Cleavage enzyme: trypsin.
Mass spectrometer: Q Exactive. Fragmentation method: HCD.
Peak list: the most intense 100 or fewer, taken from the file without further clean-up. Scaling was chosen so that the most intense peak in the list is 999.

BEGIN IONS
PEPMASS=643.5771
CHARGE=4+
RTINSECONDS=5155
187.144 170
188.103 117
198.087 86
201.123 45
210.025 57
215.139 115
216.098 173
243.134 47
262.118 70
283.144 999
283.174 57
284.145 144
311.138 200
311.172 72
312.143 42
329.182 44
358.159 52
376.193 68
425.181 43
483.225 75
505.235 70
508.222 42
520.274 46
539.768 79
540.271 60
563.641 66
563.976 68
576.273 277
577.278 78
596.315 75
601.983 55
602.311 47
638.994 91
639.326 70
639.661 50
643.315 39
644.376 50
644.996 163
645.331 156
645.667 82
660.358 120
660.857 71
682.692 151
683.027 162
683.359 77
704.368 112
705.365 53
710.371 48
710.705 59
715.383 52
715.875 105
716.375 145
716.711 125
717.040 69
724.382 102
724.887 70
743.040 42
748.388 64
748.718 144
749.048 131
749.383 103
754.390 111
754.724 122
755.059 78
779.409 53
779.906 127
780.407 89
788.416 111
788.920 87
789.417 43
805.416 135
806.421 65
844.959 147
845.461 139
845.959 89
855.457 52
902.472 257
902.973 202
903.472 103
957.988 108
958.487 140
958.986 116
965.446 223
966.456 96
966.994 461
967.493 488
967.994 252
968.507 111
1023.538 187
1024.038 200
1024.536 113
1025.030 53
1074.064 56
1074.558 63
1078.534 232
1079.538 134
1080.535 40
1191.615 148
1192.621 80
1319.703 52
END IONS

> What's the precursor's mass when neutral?
2570.279 Da; that is (m/z − 1.00728) times 4.

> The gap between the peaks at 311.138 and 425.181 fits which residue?
They sit 114.043 apart, and that matches asparagine (N) (residue mass 114.043).

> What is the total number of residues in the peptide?
Number of residues: 21.

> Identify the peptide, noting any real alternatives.
YFNTIEDLQQKILC[Carbamidomethyl]TKAENSR
Chance of being right: 99%

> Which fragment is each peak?
187.144 int(TI-CO), 188.103 int(NT-CO), 198.087 int(NT-H2O), 215.139 int(TI), 216.098 int(NT), 243.134 int(IE), 262.118 int(FN), 283.144 a2, 284.145 a2 M+1, 311.138 b2, 311.172 int(NTI-H2O), 312.143 b2 M+1, 329.182 int(NTI), 358.159 int(IED), 376.193 y3, 425.181 b3, 483.225 y8²⁺, 505.235 y4, 508.222 b4-H2O, 539.768 y9²⁺, 540.271 y9²⁺ M+1, 563.641 y14³⁺, 563.976 y14³⁺ M+1, 576.273 y5, 577.278 y5 M+1, 596.315 y10²⁺, 601.983 y15³⁺, 660.358 y11²⁺, 660.857 y11²⁺ M+1, 682.692 y17³⁺, 683.027 y17³⁺ M+1, 683.359 y17³⁺ M+2, 704.368 y6, 705.365 y6 M+1, 715.383 y12-H2O²⁺, 715.875 y12-NH3²⁺, 716.375 y18³⁺, 716.711 y18³⁺ M+1, 717.040 y18³⁺ M+2, 724.382 y12²⁺, 724.887 y12²⁺ M+1, 754.390 y19³⁺, 754.724 y19³⁺ M+1, 755.059 y19³⁺ M+2, 779.409 y13-H2O²⁺, 779.906 y13-NH3²⁺, 780.407 y13-NH3²⁺ M+1, 788.416 y13²⁺, 788.920 y13²⁺ M+1, 789.417 y13²⁺ M+2, 805.416 y7, 806.421 y7 M+1, 844.959 y14²⁺, 845.461 y14²⁺ M+1, 845.959 y14²⁺ M+2, 902.472 y15²⁺, 902.973 y15²⁺ M+1, 903.472 y15²⁺ M+2, 957.988 y16-H2O²⁺, 958.487 y16-NH3²⁺, 958.986 y16-NH3²⁺ M+1, 965.446 y8, 966.456 y8 M+1, 966.994 y16²⁺, 967.493 y16²⁺ M+1, 967.994 y16²⁺ M+2, 1023.538 y17²⁺, 1024.038 y17²⁺ M+1, 1024.536 y17²⁺ M+2, 1025.030 y17²⁺ M+3, 1074.064 y18²⁺, 1074.558 y18²⁺ M+1, 1078.534 y9, 1079.538 y9 M+1, 1080.535 y9 M+2, 1191.615 y10, 1192.621 y10 M+1, 1319.703 y11

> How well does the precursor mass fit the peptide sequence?
Error in ppm: -0.2 (calculated m/z 643.5772).

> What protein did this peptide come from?
Keratin, type I cytoskeletal 40 (KRT40, Q6A162), residues 139 to 159.